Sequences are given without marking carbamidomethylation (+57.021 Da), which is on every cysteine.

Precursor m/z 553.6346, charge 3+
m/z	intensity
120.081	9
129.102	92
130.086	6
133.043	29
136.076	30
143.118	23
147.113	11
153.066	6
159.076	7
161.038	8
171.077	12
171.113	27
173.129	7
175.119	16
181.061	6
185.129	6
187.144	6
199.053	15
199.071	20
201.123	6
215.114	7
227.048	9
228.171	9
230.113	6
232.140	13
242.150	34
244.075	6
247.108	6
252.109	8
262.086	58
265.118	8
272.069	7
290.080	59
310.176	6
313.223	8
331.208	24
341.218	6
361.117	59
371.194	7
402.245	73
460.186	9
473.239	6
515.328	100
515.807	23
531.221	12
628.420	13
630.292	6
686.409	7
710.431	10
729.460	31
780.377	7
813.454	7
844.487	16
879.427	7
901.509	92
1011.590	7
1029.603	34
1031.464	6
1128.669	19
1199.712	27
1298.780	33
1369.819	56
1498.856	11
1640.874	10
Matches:
- CEAVAVKGDTILAVGR [0.99]
Modifications: only the fixed ones
Error: -0.1 ppm
Bonds covered: 15 of 15
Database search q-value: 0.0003
Observed mass: 1657.882 Da
Fragment annotation:
* 133.043 = a1
* 143.118 = int(AV-CO)
* 171.113 = int(AV)
* 175.119 = y1
* 185.129 = int(LA)
* 215.114 = y2-NH3
* 228.171 = int(VK)
* 232.140 = y2
* 242.150 = int(AVA)
* 262.086 = a2
* 272.069 = b2-H2O
* 290.080 = b2
* 331.208 = y3
* 341.218 = int(AVAV)
* 361.117 = b3
* 371.194 = int(EAVA)
* 402.245 = y4
* 460.186 = b4
* 515.328 = y5
* 531.221 = b5
* 628.420 = y6
* 630.292 = b6
* 729.460 = y7
* 844.487 = y8
* 901.509 = y9
* 1011.590 = y10-H2O
* 1029.603 = y10
* 1128.669 = y11
* 1199.712 = y12
* 1298.780 = y13
* 1369.819 = y14
* 1498.856 = y15

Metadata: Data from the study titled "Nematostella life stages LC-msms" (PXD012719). Sample source (organism): Nematostella vectensis. Protein digestion was performed with trypsin. The mass spectrometer was Q Exactive. These are deconvoluted peaks, so an ion of higher charge, the precursor included, can appear at its 1+ m/z.